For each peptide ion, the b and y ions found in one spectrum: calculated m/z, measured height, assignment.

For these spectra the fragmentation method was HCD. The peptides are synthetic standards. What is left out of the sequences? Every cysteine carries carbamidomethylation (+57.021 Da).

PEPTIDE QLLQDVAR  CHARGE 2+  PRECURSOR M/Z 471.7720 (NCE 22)
175.119 / 146 = y(1)
242.150 / 551 = b(2)
246.156 / 379 = y(2)
294.659 / 235 = y(5)^2
345.224 / 300 = y(3)
351.201 / 632 = y(6)^2
355.234 / 246 = b(3)
407.743 / 34 = y(7)^2
460.251 / 999 = y(4)
483.293 / 18 = b(4)
588.310 / 786 = y(5)
598.320 / 15 = b(5)
697.388 / 4 = b(6)
701.394 / 660 = y(6)
768.425 / 5 = b(7)
814.478 / 54 = y(7)

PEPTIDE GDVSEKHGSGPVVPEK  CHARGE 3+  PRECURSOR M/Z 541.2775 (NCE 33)
147.113 / 463 = y(1)
173.056 / 107 = b(2)
187.108 / 149 = y(3)^2
272.124 / 112 = b(3)
276.155 / 107 = y(2)
334.703 / 142 = y(6)^2
373.208 / 999 = y(3)
377.180 / 55 = b(7)^2
405.691 / 33 = b(8)^2
472.277 / 97 = y(4)
503.769 / 213 = y(10)^2
567.817 / 100 = y(11)^2
575.778 / 221 = b(12)^2
625.312 / 206 = b(13)^2
632.338 / 112 = y(12)^2
668.398 / 92 = y(6)
675.854 / 872 = y(13)^2
725.388 / 265 = y(14)^2
738.360 / 56 = b(15)^2
812.451 / 56 = y(8)
869.473 / 166 = y(9)
1006.532 / 70 = y(10)

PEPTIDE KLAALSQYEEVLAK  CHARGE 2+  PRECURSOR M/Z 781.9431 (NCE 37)
147.113 / 742 = y(1)
218.150 / 999 = y(2)
242.186 / 280 = b(2)
313.223 / 321 = b(3)
331.234 / 727 = y(3)
384.261 / 314 = b(4)
430.302 / 466 = y(4)
438.253 / 31 = b(8)^2
497.345 / 415 = b(5)
502.774 / 35 = b(9)^2
559.345 / 257 = y(5)
567.295 / 26 = b(10)^2
584.377 / 136 = b(6)
688.388 / 242 = y(6)
712.435 / 304 = b(7)
851.451 / 295 = y(7)
875.499 / 203 = b(8)
979.509 / 95 = y(8)
1004.541 / 256 = b(9)
1066.542 / 426 = y(9)
1133.584 / 572 = b(10)
1179.626 / 205 = y(10)
1232.652 / 287 = b(11)
1250.663 / 148 = y(11)
1321.700 / 227 = y(12)
1345.736 / 18 = b(12)
1434.784 / 54 = y(13)